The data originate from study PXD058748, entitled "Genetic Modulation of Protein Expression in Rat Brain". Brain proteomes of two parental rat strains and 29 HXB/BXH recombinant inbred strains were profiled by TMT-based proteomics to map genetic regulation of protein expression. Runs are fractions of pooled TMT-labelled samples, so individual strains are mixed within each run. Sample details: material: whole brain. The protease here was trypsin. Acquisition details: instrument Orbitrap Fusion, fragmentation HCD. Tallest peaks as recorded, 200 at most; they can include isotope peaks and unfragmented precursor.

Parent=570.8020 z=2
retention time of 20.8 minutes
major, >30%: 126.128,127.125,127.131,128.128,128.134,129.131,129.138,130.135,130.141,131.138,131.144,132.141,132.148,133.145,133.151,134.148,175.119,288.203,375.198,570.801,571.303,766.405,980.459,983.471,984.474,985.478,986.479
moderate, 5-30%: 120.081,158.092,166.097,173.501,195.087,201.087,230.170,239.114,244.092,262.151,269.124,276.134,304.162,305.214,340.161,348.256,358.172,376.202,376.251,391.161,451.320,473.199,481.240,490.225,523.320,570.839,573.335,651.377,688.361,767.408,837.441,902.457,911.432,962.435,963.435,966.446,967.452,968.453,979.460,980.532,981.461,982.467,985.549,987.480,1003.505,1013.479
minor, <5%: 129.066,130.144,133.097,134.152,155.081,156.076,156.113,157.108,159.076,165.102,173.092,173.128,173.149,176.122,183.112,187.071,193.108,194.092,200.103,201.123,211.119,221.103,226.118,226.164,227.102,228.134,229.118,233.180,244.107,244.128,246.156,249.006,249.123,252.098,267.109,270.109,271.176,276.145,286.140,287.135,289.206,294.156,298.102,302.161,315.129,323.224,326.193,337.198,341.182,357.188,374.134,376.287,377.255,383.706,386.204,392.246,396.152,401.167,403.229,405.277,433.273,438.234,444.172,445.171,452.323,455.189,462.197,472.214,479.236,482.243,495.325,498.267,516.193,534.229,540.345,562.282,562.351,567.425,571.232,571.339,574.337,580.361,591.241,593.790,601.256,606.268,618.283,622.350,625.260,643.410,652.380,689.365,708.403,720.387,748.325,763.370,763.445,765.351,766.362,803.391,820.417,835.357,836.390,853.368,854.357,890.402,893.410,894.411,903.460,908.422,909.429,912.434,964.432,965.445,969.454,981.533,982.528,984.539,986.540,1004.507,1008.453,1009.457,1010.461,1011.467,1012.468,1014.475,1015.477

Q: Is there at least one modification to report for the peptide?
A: Yes: a TMTpro tag on the N-terminus.

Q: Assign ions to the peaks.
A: y1 = 175.119 | y2 = 304.162 | y3 = 375.198 | y4 = 490.225 | y5 = 618.283 | y6 = 765.351 | b1 = 376.251 | b2 = 523.320 | b3 = 651.377 | b4 = 766.405 | b5 = 837.441 | y1-H2O = 157.108 | y1-NH3 = 158.092 | y2-NH3 = 287.135 | y3-H2O = 357.188 | y3-NH3 = 358.172 | y4-H2O = 472.214 | y4-NH3 = 473.199 | y5-NH3 = 601.256 | y6-NH3 = 748.325 | b5-NH3 = 820.417 | a1 = 348.256 | a2 = 495.325 | prec-NH3++ = 562.282 | prec++ = 570.801 | int(QDA) = 315.129 | int(FQD) = 391.161 | int(QDAE) = 444.172 | int(FQDA) = 462.197 | immonium F = 120.081 | whole tag = 305.214 | reporter = 126.128 | reporter = 127.125 | reporter = 127.131 | reporter = 128.128 | reporter = 128.134 | reporter = 129.131 | reporter = 129.138 | reporter = 130.135 | reporter = 130.141 | reporter = 130.144 | reporter = 131.138 | reporter = 131.144 | reporter = 132.141 | reporter = 132.148 | reporter = 133.145 | reporter = 133.151 | reporter = 134.148 | reporter = 134.152 | y1 M+1 = 176.122 | y3 M+1 = 376.202 | b1 M+1 = 377.255 | prec++ M+1 = 571.303 | b3 M+1 = 652.380 | b4 M+1 = 767.408

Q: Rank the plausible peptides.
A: [TMTpro]-AFQDAER
Conf.: very high
Close rivals: n/a

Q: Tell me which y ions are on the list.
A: y1, y2, y3, y4, y5 and y6.

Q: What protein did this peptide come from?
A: RIKEN cDNA D430041D05 gene like (G2, A0A8I6GJS5), residues 1269 to 1275 (other genes whose proteins hold it: 1).

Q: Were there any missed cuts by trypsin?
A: Count: 0.

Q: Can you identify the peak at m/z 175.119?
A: m/z 175.119 is due to y1, that is, the last residue (R), charge 1+.